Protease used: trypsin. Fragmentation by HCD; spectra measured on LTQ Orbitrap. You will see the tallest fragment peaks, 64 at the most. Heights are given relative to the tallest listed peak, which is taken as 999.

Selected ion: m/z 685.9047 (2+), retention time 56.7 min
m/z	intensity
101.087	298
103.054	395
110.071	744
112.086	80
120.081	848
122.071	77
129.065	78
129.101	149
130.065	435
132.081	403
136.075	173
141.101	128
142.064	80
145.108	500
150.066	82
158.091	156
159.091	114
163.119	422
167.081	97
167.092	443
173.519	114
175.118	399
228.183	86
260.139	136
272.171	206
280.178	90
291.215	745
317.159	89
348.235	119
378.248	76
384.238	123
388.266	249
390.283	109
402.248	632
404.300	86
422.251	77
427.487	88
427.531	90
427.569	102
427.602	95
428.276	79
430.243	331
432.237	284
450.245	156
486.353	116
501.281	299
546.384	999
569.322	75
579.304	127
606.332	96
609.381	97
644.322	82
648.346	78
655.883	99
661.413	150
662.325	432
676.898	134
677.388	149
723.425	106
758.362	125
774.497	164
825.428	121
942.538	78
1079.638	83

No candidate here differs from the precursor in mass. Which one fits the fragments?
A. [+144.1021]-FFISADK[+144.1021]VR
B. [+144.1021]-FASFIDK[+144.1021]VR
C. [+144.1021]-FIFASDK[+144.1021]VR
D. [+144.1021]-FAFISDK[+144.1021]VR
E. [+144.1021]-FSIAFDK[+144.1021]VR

B = [+144.1021]-FASFIDK[+144.1021]VR.

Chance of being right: 0.99
Peak identities:
imm(R-NH3) 112.086
imm(F) 120.081
tag ion 145.108
y1-NH3 158.091
y1 175.118
a3 422.251
b3-H2O 432.237
b3 450.245
y3 546.384
b4-H2O 579.304
y4 661.413
precursor-H2O²⁺ 676.898
precursor-NH3²⁺ 677.388
y5 774.497
b6 825.428
y8 1079.638